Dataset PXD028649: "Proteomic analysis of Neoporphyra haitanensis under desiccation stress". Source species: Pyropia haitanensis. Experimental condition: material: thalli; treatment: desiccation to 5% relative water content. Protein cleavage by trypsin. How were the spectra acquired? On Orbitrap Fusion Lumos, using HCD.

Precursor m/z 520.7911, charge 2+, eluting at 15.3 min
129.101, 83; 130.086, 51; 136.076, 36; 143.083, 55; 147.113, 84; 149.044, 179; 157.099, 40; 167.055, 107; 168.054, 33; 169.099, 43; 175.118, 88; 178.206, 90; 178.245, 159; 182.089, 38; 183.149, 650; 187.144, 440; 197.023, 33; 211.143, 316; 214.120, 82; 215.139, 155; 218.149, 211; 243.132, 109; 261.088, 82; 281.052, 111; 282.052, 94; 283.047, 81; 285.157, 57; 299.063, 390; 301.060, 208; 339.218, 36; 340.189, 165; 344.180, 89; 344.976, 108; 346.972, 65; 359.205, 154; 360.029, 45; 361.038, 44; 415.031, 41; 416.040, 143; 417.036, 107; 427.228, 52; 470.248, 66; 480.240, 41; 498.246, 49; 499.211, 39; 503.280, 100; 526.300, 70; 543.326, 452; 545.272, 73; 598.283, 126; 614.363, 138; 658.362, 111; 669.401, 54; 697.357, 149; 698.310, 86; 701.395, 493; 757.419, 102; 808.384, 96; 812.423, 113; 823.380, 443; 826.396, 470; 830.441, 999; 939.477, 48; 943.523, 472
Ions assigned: 169.099 (internal AP); 175.118 (y1); 183.149 (a2); 187.144 (internal TI-CO); 211.143 (b2); 215.139 (internal TI); 243.132 (internal LE); 340.189 (b3); 480.240 (b5-H2O); 526.300 (y5-NH3); 543.326 (y5); 614.363 (y6); 701.395 (y7); 812.423 (y8-H2O); 830.441 (y8); 943.523 (y9)
Putative IDs:
1. PLESAPGTIR | 0.99
Modifications: none
Molecular formula: C45H77N13O15
Theoretical neutral mass: 1039.5662 Da
Precursor error: +1.4 ppm
Intensity explained: 48%
Backbone bonds with an ion: 6 of 9
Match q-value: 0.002
Source protein: Uncharacterized protein (I4F81_012741, A0ACC3CK54)
Order not fixed by the main ion series: P6-I9